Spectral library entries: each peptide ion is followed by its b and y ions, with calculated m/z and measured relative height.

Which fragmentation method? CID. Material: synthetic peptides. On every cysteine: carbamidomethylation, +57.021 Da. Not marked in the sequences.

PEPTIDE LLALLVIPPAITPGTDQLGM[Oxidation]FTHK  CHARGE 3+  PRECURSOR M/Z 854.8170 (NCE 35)
284.1717 1 y2
298.2125 2 b3
340.1653 1 y5²⁺
385.2194 1 y3
411.2966 4 b4
425.2180 1 y7²⁺
489.2473 1 y8²⁺
524.3807 6 b5
532.2878 1 y4
597.2846 2 y10²⁺
623.4490 18 b6
625.7953 3 y11²⁺
674.3217 3 y12²⁺
679.3232 2 y5
724.8456 8 y13²⁺
736.3447 19 y6
736.5331 19 b7
781.3876 6 y14²⁺
833.5859 19 b8
865.4326 1 y16²⁺
913.9589 100 y17²⁺
930.6387 3 b9
970.5009 41 y18²⁺
977.4873 3 y8
1001.6758 3 b10
1020.0352 36 y19²⁺
1076.5771 14 y20²⁺
1092.5143 2 y9
1114.7599 2 b11
1168.6378 8 y22²⁺
1193.5619 2 y10
1208.6691 2 b23²⁺
1215.8075 1 b12
1250.5834 1 y11
1312.8602 1 b13
1347.6361 1 y12
1369.8817 1 b14
1448.6838 1 y13
1470.9294 1 b15
1561.7679 1 y14
1939.9946 1 y18

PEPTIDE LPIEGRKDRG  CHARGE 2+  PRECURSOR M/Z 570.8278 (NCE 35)
211.1441 12 b2
232.1404 64 y2
316.1854 2 y5²⁺
324.2282 5 b3
333.7003 1 b6²⁺
344.6961 39 y6²⁺
347.1674 10 y3
397.7478 2 b7²⁺
409.2174 11 y7²⁺
453.2708 21 b4
455.2613 4 b8²⁺
465.7594 16 y8²⁺
475.2623 22 y4
514.2858 42 y9²⁺
533.3118 100 b9²⁺
631.3634 1 y5
666.3933 13 b6
688.3849 19 y6
794.4883 9 b7
817.4275 4 y7
909.5153 73 b8
930.5115 4 y8
1027.5643 2 y9

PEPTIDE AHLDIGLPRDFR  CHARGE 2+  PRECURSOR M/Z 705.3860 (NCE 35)
209.1033 2 b2
304.1635 5 b6²⁺
322.1874 66 y2
402.2298 2 y6²⁺
409.2320 1 b8²⁺
437.2143 15 y3
487.2825 29 y8²⁺
544.7960 2 y9²⁺
550.2984 6 b5
593.3154 2 y4
601.3380 5 y10²⁺
607.3198 6 b6
618.3302 3 b11²⁺
690.3682 12 y5
720.4039 5 b7
803.4523 1 y6
817.4567 3 b8
860.4737 5 y7
973.5578 17 y8
1088.5847 100 y9
1201.6688 1 y10
1235.6531 6 b11

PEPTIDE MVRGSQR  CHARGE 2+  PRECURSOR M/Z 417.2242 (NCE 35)
175.1190 100 y1
224.1192 1 y4²⁺
231.1162 14 b2
266.1390 2 b5²⁺
302.1697 12 y5²⁺
303.1775 10 y2
330.1683 19 b6²⁺
351.7039 42 y6²⁺
387.2173 54 b3
390.2096 15 y3
444.2387 9 b4
447.2310 77 y4
531.2708 11 b5
603.3322 3 y5
659.3293 99 b6
702.4006 57 y6